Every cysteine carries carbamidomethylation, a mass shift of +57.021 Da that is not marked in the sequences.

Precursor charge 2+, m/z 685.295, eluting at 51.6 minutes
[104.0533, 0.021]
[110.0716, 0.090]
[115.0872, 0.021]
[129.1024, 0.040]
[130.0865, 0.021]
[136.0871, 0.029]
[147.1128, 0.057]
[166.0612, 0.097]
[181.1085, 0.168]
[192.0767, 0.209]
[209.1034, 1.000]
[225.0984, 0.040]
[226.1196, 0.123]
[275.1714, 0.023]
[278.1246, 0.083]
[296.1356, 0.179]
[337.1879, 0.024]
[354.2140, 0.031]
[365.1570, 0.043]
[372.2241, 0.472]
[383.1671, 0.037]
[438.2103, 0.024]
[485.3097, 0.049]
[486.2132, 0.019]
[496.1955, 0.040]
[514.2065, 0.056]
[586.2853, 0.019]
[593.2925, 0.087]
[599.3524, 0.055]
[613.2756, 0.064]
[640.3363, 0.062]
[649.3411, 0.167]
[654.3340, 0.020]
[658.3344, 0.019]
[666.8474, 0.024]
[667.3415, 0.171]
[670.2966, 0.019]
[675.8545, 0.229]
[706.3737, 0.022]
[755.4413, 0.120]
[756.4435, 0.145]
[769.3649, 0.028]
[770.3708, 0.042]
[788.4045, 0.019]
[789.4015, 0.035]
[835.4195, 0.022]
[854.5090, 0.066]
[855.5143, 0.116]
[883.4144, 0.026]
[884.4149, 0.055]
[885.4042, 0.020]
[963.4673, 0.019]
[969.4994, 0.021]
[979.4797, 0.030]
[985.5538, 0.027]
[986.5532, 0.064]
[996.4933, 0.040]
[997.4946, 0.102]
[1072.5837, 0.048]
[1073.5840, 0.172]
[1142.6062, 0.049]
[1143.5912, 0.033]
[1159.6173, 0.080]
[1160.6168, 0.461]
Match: MDCQEIPEGYK
Estimated confidence: 90%
Competing matches: none close
Share of listed intensity explained: 5% | Bonds covered: 4 of 10 | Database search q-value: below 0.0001 | From protein: Filamin-B (Flnb, Q80X90) | Protein positions: 2429-2439 | Species: Mus musculus | Precursor neutral mass: 1368.575 Da | Order not shown by the fragments: M1-Q4, P7-Y10
Peak labels: M immonium at 104.0533 | y1-H2O at 129.1024 | y1-NH3 at 130.0865 | y1 at 147.1128 | y5 at 593.2925 | y6 at 706.3737 | y7 at 835.4195
Apparently also in the isolation window: AHSSMVGVNLPQK [z=2] - b2 at 209.1034 | y2 at 275.1714 | b3 at 296.1356 | y3 at 372.2241 | b4 at 383.1671 | y4 at 485.3097 | b5 at 514.2065 | y5 at 599.3524 | b6 at 613.2756 | b7 at 670.2966 | y7 at 755.4413 | b8 at 769.3649 | y8 at 854.5090 | b9 at 883.4144 | y9 at 985.5538 | b10 at 996.4933 | y10 at 1072.5837 | y11 at 1159.6173

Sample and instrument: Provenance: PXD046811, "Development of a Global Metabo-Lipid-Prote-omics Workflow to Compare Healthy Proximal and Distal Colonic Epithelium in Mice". Species of origin: Mus musculus. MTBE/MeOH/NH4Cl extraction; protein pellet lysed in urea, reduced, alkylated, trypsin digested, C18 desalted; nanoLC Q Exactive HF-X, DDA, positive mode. Sample details: genotype: wild type; health: healthy. Digestion: trypsin. The peptide ions were fragmented by HCD; the mass spectrometer was Q Exactive HF-X.